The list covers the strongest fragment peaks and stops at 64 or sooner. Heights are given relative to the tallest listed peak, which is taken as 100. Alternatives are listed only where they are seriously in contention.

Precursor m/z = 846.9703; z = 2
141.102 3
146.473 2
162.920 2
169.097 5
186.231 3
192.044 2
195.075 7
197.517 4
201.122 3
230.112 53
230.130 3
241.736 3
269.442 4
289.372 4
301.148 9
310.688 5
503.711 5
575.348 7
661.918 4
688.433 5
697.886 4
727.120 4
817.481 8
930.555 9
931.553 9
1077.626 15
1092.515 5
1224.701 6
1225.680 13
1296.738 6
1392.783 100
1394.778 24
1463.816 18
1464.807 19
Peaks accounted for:
- y12, 1392.783
- b2, 230.112
- y13, 1463.816
- y9, 1077.626
- y8, 930.555
- y8 isotope, 931.553
- b3, 301.148
- y7, 817.481
- y5, 575.348
- y10, 1224.701
- y6, 688.433
- internal-AP, 169.097
- internal-LS, 201.122
- internal-AP-28, 141.102
Possible peptides:
1. TQAPAFFLELLSLSR (confidence 99%)
Mods: none
Formula: C79H125N19O22
Theoretical neutral mass: 1691.9247 Da
Precursor mass error: +0.8 ppm
Intensity explained: 67%
Bond coverage: 8 of 14
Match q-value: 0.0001
Protein match: Serine/threonine-protein kinase/endoribonuclease IRE2 (ERN2, Q76MJ5)
Protein positions: 393-407
Measured neutral mass: 1691.926 Da
Peptide ends: one end was not made by the enzyme
Stretches of unproven order: T1-Q2, P4-A5, L11-R15

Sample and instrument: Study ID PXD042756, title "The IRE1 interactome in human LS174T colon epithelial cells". Sample from Homo sapiens. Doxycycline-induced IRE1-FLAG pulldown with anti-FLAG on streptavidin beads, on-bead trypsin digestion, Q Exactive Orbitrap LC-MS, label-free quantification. Experimental condition: strain: LS174T; material: colon epithelial cell line. Protein digestion was performed with trypsin. MS instrument: Q Exactive. These are deconvoluted peaks, so an ion of higher charge, the precursor included, can appear at its 1+ m/z.